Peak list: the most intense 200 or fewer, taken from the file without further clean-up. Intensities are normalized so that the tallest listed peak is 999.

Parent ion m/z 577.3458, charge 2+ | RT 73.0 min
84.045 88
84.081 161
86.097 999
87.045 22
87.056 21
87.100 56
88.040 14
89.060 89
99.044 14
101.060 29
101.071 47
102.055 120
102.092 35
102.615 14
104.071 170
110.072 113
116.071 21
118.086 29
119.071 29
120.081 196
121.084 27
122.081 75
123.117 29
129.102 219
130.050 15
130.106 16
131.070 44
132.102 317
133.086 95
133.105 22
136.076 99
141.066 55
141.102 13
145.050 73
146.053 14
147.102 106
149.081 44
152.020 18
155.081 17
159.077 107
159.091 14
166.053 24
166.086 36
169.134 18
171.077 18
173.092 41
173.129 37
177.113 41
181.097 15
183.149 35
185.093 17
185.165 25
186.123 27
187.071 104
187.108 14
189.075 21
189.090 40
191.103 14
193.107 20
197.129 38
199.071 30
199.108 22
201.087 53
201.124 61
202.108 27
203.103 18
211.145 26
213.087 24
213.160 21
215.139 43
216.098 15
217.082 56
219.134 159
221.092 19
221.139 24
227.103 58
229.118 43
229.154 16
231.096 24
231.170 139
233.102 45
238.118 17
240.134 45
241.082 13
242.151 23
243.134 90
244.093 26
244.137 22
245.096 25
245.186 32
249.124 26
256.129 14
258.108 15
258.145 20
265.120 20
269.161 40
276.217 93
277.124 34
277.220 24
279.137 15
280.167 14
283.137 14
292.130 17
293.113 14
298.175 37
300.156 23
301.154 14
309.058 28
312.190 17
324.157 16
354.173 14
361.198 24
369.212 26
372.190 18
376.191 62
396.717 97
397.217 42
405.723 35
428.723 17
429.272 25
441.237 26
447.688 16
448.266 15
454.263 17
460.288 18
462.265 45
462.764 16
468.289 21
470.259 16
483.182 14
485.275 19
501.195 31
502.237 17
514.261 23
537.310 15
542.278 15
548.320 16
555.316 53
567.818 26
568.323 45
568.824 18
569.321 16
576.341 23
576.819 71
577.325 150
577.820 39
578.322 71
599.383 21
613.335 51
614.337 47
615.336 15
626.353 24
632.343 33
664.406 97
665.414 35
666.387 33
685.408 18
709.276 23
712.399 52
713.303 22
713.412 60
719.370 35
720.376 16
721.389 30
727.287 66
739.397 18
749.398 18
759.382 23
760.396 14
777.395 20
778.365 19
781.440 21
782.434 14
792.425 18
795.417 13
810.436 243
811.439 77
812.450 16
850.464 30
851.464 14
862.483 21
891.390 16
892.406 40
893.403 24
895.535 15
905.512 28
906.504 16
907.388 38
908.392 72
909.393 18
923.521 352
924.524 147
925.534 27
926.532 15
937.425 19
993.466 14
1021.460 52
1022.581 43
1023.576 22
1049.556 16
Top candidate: KEPVTPSALVL (90%)
Intensity explained: 37% | Bonds covered: 7 of 10 | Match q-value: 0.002 | Organism: Homo sapiens | Neutral mass: 1152.677 Da | Order not shown by the fragments: K1-E2, P3-V4, P6-S7
Labelled peaks:
immonium L/I: 86.097
b9: 923.521
y1: 132.102
b8: 810.436
immonium K-NH3: 84.081
b9 isotope: 924.524
y2: 231.170
immonium E: 102.055
b8-H2O++: 396.717
immonium E-H2O: 84.045
b8 isotope: 811.439
immonium L/I isotope: 87.100
b5: 555.316
b2-H2O: 240.134
b9++: 462.265
b10: 1022.581
b8-H2O++ isotope: 397.217
int(PVT): 298.175
b8++: 405.723
b7-H2O: 721.389
b9-H2O: 905.512
b9 2nd isotope: 925.534
int(PSAL): 369.212
b7-H2O++: 361.198
y1 isotope: 133.105
b10 isotope: 1023.576
y2-H2O: 213.160
y6: 599.383
b2: 258.145
b7: 739.397
b8-H2O: 792.425
b4: 454.263
int(PSA-H2O): 238.118
b9++ isotope: 462.764
b5-H2O: 537.310
b9 3rd isotope: 926.532
int(PSA): 256.129
int(PVT-H2O): 280.167

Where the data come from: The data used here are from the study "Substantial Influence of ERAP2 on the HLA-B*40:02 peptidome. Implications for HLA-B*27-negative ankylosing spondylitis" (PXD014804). The sample was taken from Homo sapiens. Protease treatment was omitted before the peptides were measured. Note that the data were acquired on Q Exactive with HCD fragmentation.